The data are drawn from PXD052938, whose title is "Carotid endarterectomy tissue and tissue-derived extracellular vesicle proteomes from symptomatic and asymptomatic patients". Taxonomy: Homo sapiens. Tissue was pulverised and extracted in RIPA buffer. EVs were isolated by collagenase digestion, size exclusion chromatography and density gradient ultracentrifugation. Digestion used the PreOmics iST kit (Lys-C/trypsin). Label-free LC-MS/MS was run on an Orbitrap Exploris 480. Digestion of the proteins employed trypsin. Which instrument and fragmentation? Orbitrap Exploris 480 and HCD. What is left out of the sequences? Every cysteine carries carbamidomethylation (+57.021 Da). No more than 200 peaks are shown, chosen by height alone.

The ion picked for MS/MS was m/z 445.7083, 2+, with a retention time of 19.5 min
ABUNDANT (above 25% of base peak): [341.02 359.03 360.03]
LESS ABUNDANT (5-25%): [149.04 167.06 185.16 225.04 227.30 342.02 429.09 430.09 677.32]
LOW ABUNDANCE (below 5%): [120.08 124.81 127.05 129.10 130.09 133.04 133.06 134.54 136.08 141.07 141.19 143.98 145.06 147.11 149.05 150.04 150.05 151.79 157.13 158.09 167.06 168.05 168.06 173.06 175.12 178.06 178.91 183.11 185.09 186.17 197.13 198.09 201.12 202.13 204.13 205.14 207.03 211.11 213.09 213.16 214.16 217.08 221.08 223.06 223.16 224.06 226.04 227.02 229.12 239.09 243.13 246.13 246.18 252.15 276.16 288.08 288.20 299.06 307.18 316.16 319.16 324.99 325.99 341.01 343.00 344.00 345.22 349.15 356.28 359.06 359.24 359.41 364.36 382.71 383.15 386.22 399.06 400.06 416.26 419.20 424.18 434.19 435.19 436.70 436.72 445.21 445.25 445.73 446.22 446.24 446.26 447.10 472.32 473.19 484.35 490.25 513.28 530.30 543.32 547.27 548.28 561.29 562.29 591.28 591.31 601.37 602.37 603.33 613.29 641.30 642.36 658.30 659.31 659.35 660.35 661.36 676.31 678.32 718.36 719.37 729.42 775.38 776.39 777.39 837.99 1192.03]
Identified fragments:
- 129.10: y1-H2O
- 130.09: y1-NH3
- 145.06: a2
- 147.11: y1
- 173.06: b2
- 204.13: y2
- 205.14: y2 13C
- 288.08: b3
- 603.33: y5
- 718.36: y6
- 719.37: y6 13C
- 775.38: y7
Peptide call: DGDRGWGK 0.90
Modifications: none; Monoisotopic mass: 889.4042 Da; Error: -2.4 ppm; Matched intensity: 6%; Cleavages seen: 5 of 7; Precursor neutral mass: 889.402 Da; Order not shown by the fragments: R4-W6